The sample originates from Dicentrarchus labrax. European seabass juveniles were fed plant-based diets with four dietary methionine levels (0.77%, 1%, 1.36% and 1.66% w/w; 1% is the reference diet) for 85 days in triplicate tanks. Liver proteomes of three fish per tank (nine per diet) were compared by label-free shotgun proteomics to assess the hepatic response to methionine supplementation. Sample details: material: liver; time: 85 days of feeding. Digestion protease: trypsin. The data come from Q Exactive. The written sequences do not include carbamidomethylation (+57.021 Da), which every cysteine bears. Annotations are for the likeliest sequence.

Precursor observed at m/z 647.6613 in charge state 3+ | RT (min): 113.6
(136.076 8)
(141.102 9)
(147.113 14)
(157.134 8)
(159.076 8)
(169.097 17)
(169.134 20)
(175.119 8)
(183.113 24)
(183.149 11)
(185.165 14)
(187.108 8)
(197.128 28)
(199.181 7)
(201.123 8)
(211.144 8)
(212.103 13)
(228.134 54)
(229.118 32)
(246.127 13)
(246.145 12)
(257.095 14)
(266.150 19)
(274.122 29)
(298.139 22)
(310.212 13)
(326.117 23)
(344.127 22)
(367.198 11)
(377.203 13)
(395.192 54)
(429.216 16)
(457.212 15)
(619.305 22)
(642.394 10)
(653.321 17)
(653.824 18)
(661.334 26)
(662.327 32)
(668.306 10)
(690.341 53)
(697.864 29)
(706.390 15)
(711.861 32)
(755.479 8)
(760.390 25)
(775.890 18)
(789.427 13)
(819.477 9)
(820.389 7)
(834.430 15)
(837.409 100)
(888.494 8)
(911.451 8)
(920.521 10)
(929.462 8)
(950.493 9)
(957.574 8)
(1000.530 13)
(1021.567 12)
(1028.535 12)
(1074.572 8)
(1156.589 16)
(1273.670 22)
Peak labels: 246.145 [y2 +QV], 1273.670 [y11], 834.430 [y15++], 274.122 [b2 +LC], 668.306 [b6], 662.327 [b12++], 228.134 [y2-H2O], 229.118 [y2-NH3], 1000.530 [y8-H2O], 653.321 [b12-H2O++], 246.127 [a2], 653.824 [b12-H2O++ isotope]
Rank 1: LCPPAEPGTFRPWSVQV
Confidence in the match: 0.90
Runners-up: none close
Molecular formula: C89H133N23O24S | Monoisotopic mass: 1939.9615 Da | Precursor mass error: +0.3 ppm | Matched intensity: 23% | Cleavages seen: 4 of 16 | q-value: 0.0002